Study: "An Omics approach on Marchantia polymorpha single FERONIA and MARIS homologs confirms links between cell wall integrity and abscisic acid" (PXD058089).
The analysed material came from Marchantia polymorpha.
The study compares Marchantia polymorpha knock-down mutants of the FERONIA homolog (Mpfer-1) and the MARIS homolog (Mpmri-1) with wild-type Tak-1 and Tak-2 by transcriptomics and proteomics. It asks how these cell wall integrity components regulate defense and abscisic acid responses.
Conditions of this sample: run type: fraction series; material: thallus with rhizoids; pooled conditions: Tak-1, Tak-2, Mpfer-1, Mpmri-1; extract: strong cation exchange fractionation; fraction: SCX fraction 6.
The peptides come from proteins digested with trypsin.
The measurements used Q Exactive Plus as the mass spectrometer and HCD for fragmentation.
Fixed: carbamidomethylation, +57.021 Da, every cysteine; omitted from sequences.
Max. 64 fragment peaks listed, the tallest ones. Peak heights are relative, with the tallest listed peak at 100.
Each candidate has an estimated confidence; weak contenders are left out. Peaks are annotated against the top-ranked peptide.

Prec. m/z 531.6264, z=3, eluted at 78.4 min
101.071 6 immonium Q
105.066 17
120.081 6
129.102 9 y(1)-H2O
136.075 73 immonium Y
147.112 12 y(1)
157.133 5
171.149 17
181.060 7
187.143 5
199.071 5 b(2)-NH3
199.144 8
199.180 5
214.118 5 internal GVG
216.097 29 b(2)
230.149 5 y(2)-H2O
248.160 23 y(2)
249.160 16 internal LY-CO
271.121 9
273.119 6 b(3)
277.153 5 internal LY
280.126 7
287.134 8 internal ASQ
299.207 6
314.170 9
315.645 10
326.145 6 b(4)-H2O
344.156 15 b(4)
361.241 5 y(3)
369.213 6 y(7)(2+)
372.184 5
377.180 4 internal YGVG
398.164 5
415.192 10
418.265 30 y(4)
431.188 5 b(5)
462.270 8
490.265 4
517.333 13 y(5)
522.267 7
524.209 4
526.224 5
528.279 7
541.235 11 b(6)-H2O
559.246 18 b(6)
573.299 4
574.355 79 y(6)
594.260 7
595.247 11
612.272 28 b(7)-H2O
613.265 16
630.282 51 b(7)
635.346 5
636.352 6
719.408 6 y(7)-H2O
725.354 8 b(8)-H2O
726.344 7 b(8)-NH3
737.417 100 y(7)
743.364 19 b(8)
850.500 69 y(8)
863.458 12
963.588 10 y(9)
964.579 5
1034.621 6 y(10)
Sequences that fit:
  SQGASQAILYGVGLTK [near certain]
Elemental formula: C70H117N19O23
Precursor error: +0.3 ppm
Share of listed intensity explained: 75%
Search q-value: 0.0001
Order not fixed by the main ion series: S1-Q2